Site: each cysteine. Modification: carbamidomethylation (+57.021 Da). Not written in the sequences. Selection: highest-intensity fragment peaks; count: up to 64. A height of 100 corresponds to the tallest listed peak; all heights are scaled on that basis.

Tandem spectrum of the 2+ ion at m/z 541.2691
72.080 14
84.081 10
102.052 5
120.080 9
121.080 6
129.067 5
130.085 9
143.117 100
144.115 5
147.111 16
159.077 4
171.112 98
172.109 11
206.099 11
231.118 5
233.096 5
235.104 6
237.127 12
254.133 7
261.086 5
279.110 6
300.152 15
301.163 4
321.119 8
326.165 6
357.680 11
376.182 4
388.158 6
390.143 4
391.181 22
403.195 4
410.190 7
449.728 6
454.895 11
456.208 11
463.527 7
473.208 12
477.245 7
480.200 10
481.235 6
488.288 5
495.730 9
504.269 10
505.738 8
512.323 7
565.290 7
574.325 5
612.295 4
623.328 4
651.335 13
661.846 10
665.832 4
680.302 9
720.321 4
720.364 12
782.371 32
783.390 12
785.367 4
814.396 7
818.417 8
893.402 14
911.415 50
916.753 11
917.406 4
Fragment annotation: 147.11 -> y1 | 391.18 -> y3 | 504.27 -> y4 | 651.34 -> y5 | 326.17 -> y5++ | 782.37 -> y6 | 911.42 -> y7 | 456.21 -> y7++ | 505.74 -> y8++ | 171.11 -> b2 | 300.15 -> b3 | 130.09 -> y1-NH3 | 893.40 -> y7-H2O | 917.41 -> b8-H2O | 143.12 -> a2 | 233.10 -> int EM-CO | 261.09 -> int EM | 376.18 -> int FID | 72.08 -> imm(V) | 84.08 -> imm(K-NH3) | 120.08 -> imm(F)
Assignment: AVEMFIDEK
Confidence in the match: 0.99
Close rivals: -
Calculated monoisotopic mass: 1080.5161 Da
Error: +6.9 ppm
Bond coverage: 7 of 8
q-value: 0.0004
Precursor neutral mass: 1080.524 Da
Order not shown by the fragments: D7-E8

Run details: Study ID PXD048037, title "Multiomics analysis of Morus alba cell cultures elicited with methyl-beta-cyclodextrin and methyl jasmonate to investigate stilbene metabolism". Sampled organism(s): Morus alba. The sample: material: suspension culture cells; extract: total protein, phenol extraction, tryptic digest. Protease for the digest: trypsin. Fragmentation by CID; spectra measured on 6550 iFunnel Q-TOF LC/MS.